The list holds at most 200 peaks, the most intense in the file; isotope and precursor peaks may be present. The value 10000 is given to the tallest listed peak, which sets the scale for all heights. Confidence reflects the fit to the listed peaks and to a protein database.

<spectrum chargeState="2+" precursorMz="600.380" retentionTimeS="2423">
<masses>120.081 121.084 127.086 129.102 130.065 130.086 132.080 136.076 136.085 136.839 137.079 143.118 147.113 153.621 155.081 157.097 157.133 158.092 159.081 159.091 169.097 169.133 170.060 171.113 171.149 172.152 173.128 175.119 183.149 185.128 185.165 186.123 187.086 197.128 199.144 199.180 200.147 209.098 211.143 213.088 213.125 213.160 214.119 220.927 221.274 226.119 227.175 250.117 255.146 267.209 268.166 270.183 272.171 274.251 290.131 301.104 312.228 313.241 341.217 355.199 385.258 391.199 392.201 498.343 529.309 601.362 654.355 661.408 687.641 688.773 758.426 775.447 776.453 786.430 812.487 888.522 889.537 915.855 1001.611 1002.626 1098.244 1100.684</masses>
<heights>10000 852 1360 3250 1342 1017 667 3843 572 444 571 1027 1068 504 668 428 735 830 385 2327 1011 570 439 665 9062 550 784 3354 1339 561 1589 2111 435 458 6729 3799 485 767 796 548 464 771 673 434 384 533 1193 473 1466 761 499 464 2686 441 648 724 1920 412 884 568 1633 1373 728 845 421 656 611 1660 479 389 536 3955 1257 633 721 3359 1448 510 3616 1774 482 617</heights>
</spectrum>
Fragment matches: 175.119 y1 +R | 272.171 y2 +P | 385.258 y3 +L | 498.343 y4 +L | 661.408 y5 +Y | 775.447 y6 +N | 888.522 y7 +L | 1001.611 y8 +L | 1100.684 y9 +V | 199.144 b2 +VV | 312.228 b3 +L | 158.092 y1-NH3 | 255.146 y2-NH3 | 758.426 y6-NH3 | 171.149 a2 | 183.149 internal-LP-CO | 185.165 internal-VL-CO | 199.180 internal-LL-CO | 211.143 internal-LP | 213.160 internal-VL | 227.175 internal-LL | 341.217 internal-LLN | 391.199 internal-LNY | 136.076 imm. Y | 137.079 imm. Y isotope | 172.152 a2 isotope | 200.147 b2 isotope | 392.201 internal-LNY isotope | 776.453 y6 isotope
Likeliest peptide: VVLLNYLLPR
Certainty: 0.99
Modified residues: none
Formula: C58H98N14O13
Calculated mass: 1198.7438 Da
Backbone bonds with an ion: 9 of 9
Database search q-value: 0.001
Order not fixed by the main ion series: none

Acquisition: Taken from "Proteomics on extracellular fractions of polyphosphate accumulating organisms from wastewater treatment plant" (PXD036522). An enrichment culture of polyphosphate accumulating organisms (dominated by Ca. Accumulibacter and Dechloromonas) was grown in an anaerobic-aerobic sequencing batch reactor simulating enhanced biological phosphate removal. The carbon source was switched to uniformly 13C-labelled acetate for 32 cycles (8 days), and biomass was sampled at the end of aerobic phases to follow 13C incorporation into extracellular polymeric substance proteins and estimate protein turnover. Freeze-dried biomass EPS extracted in 0.1 M NaOH at 80 °C, dialysed; bead beating in B-PER/TEAB, acetone precipitation, DTT/IAA, trypsin, Oasis HLB cleanup; label-free DDA shotgun proteomics on EASY nLC 1200 with Q Exactive Plus. Sample details: organism: polyphosphate accumulating organism enrichment (Ca. Accumulibacter, Dechloromonas); material: extracellular polymeric substances of enrichment biomass; treatment: 13C-acetate labelling; medium: mineral medium with acetate and yeast extract; setting: anaerobic-aerobic sequencing batch reactor, end of aerobic phase; extract: alkaline EPS extraction (0.1 M NaOH, 80 °C). Protease used: trypsin. The experiment used HCD for fragmentation.